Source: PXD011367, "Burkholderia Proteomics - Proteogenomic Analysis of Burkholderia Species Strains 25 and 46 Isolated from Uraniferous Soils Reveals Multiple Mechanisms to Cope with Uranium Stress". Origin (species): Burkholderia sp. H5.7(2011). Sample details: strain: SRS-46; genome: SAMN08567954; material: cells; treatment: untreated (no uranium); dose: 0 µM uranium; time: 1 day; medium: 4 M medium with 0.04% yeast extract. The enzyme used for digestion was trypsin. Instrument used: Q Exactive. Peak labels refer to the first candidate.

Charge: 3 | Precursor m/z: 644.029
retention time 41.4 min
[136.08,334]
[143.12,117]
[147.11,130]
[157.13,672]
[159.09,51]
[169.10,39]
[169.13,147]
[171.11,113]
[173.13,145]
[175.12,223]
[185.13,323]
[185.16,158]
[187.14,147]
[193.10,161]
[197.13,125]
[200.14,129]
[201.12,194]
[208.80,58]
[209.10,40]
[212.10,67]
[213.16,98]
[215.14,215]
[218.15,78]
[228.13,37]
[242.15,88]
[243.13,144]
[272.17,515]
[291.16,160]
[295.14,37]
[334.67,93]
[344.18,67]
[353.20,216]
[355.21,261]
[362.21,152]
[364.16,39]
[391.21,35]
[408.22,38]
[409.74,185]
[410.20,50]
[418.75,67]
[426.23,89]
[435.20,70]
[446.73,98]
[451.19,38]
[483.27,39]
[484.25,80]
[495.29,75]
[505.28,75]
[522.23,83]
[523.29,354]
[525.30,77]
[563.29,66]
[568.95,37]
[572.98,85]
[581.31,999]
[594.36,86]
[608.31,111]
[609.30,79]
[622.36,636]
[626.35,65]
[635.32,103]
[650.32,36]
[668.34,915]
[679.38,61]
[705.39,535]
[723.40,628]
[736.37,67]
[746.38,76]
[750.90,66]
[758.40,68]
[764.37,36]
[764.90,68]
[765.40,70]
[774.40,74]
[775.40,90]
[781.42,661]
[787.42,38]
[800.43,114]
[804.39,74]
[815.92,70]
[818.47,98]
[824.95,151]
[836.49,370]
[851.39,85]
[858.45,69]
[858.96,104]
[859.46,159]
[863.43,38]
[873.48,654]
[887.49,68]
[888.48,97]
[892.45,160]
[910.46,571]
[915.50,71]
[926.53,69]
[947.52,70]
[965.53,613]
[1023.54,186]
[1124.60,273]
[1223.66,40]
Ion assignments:
147.11: y1
218.15: y2
355.21: y3
484.25: y4
581.31: y5
291.16: y5(2+)
668.34: y6
334.67: y6(2+)
781.42: y7
391.21: y7(2+)
910.46: y8
1023.54: y9
1124.60: y10
1223.66: y11
824.95: y16(2+)
873.48: y17(2+)
185.13: b2
200.14: y2-18
201.12: y2-17
563.29: y5-18
650.32: y6-18
892.45: y8-18
446.73: y8-18(2+)
157.13: a2
965.53: p(2+)
185.16: internal-LV-28
187.14: internal-TL-28
197.13: internal-TL-18
209.10: internal-HA
212.10: internal-PGG
213.16: internal-LV
215.14: internal-TL
243.13: internal-LE
344.18: internal-TLE
364.16: internal-PEH
426.23: internal-PGGTL
435.20: internal-PEHA
523.29: internal-PPGGTL
Call: ALPPGGTLVTLELSPEHAK - high, 99%
Modifications: none | Chemical formula: C87H144N22O27 | Calculated mass: 1929.0571 Da | Intensity explained: 54% | Bond coverage: 13 of 18 | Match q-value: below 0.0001 | Neutral mass: 1929.065 Da